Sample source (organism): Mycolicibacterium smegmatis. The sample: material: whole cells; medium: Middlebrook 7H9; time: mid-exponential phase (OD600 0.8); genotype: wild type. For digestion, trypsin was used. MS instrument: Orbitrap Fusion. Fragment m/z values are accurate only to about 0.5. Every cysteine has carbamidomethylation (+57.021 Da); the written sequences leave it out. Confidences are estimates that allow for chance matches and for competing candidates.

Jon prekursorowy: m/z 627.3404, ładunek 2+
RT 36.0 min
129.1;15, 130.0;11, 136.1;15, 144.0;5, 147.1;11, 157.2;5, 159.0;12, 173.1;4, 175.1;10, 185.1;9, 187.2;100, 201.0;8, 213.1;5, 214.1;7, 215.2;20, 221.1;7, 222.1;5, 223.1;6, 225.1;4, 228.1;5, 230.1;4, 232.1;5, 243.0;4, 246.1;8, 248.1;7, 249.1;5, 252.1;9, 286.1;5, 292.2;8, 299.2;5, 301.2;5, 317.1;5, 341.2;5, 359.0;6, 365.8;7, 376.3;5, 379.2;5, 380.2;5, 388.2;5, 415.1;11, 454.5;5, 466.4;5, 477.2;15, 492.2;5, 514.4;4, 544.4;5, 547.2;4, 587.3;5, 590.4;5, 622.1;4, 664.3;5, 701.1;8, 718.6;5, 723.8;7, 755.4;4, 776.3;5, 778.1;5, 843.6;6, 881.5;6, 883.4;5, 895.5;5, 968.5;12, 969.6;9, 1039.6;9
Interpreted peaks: 147.1 is y1 +K, 248.1 is y2 +T, 376.3 is y3 +Q, 477.2 is y4 +T, 590.4 is y5 +I, 881.5 is y7 +YQ, 968.5 is y8 +S, 1039.6 is y9 +A, 215.2 is b2 +TL, 286.1 is b3 +A, 664.3 is b6 +SYQ, 129.1 is y1-H2O, 230.1 is y2-H2O, 187.2 is a2, 136.1 is imm. Y, 969.6 is y8 iso1
Peptide matches:
* TLASYQITQTK: 0.99
PTMs: none | Calculated mass: 1252.6663 Da | Explained intensity: 46% | Bond coverage: 8 of 10 | Protein match: Glutaryl-CoA dehydrogenase (MSMEG_5267, A0R2X4) | Species: Mycolicibacterium smegmatis | Precursor neutral mass: 1252.666 Da